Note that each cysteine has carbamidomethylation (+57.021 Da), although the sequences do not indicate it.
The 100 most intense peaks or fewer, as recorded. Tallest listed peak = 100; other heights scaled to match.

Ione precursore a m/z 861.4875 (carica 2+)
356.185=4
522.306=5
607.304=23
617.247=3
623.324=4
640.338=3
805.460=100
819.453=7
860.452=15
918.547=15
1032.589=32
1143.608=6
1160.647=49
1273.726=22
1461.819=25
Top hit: FLSTLQNIPSVSLFR (prob. 0.99)
Chemical formula: C80H128N20O22
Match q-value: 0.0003
Order taken from the database: F1-L2, S3-T4, P9-V11, S12-R15
Fragment assignments:
522.306 y4
805.460 y7
918.547 y8
1032.589 y9
1160.647 y10
1273.726 y11
1461.819 y13

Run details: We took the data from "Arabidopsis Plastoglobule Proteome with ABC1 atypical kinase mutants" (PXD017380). The origin of the sample is Arabidopsis thaliana. Sample details: strain: Col-0; time: 2.5 weeks growth; medium: soil, 16 hour photoperiod. Proteins were digested with trypsin. The instrument in this experiment was Q Exactive.